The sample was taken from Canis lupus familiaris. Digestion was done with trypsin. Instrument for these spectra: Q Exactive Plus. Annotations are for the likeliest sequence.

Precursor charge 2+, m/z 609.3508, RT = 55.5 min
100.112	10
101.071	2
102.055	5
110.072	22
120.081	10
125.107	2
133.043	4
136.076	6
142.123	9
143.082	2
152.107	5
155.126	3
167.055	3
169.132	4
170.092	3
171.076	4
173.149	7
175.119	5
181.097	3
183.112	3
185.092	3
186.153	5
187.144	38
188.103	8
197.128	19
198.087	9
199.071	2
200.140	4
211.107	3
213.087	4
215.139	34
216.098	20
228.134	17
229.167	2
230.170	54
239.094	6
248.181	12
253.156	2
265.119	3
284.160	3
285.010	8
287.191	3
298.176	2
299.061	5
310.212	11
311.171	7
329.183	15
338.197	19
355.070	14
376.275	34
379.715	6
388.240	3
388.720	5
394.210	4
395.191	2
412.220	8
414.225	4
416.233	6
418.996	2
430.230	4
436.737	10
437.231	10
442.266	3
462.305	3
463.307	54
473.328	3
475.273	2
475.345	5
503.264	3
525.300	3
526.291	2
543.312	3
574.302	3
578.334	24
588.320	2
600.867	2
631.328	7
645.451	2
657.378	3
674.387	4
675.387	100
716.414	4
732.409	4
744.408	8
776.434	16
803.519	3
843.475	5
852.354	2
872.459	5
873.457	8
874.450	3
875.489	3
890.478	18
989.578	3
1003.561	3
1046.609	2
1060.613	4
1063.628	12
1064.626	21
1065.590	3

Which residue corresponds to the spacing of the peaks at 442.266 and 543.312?
The difference is 101.046, which corresponds to threonine (T), residue mass 101.048.

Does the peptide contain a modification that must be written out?
Yes. What should be reported: a TMT 6/10/11-plex tag on K9.

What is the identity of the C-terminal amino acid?
It is lysine (K).

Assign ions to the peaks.
185.092 internal PD-CO, 187.144 a2, 188.103 internal NT-CO, 197.128 b2-H2O, 198.087 internal NT-H2O, 200.140 internal IN-CO, 213.087 internal PD, 215.139 b2, 216.098 internal NT, 228.134 internal IN, 230.170 whole tag, 310.212 b3-H2O, 311.171 internal TIN-H2O, 329.183 internal TIN, 338.197 y4++, 376.275 y1, 379.715 y5-H2O++, 388.720 y5++, 430.230 internal TINT, 436.737 y6-H2O++, 437.231 y6-NH3++, 442.266 b4, 463.307 y2, 525.300 b5-H2O, 526.291 b5-NH3, 543.312 b5, 578.334 y3, 657.378 y4-H2O, 675.387 y4, 776.434 y5, 872.459 y6-H2O, 873.457 y6-NH3, 890.478 y6, 1003.561 y7

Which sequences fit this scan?
LTINTPDSK[+229.1629]
Estimated confidence: very high
Close rivals: none close

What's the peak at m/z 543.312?
The peak at m/z 543.312 belongs to b5, i.e. the first 5 residues (LTINT), charge 1+.

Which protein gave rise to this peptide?
Complement C3 (C3, A0A8C0NYP3), residues 457 to 465.

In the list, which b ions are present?
b2, b4 and b5.